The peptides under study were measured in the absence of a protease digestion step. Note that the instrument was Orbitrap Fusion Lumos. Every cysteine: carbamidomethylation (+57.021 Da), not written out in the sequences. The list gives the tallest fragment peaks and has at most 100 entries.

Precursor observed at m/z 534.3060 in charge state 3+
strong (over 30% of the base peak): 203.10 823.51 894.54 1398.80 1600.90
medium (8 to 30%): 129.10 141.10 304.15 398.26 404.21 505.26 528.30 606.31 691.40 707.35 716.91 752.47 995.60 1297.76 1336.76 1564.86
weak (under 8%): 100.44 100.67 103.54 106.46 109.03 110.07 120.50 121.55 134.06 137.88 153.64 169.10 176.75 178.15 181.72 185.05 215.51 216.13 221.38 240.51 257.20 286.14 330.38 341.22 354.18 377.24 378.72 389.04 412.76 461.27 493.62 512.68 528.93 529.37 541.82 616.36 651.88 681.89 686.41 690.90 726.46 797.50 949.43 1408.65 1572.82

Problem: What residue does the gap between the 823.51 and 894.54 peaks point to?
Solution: The spacing comes out at 71.03. That corresponds to alanine (A), residue mass 71.04.

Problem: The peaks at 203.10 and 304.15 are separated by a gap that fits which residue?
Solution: The spacing of 101.05 matches threonine (T), whose residue mass is 101.05.

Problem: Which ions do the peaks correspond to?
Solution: {"y2 +PS": 203.10, "y3 +T": 304.15, "y6 +SSK": 606.31, "y7 +T": 707.35, "y7++": 354.18, "y15++": 716.91, "b2 +PA": 169.10, "b7++": 341.22, "b8 +A": 752.47, "b9 +A": 823.51, "b10 +A": 894.54, "b11 +T": 995.60, "b12++ +S": 541.82, "b14 +SK": 1297.76, "b15 +T": 1398.80, "y3-H2O": 286.14, "b15-H2O++": 690.90, "a2": 141.10, "prec-H2O+++": 528.30, "internal-SK": 216.13, "internal-KK": 257.20, "internal-TSSK": 404.21}

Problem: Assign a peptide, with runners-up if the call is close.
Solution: PAKKKGAAAATSSKTPS
Confidence in the match: confident
Next best: n/a

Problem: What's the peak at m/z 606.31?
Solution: At m/z 606.31: y6, corresponding to the last 6 residues (SSKTPS), charge 1+.

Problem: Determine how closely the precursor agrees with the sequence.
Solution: The m/z calculates to 534.3054, so the error is +1.1 ppm.

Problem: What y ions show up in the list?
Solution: y2, y3, y6, y7 and y15.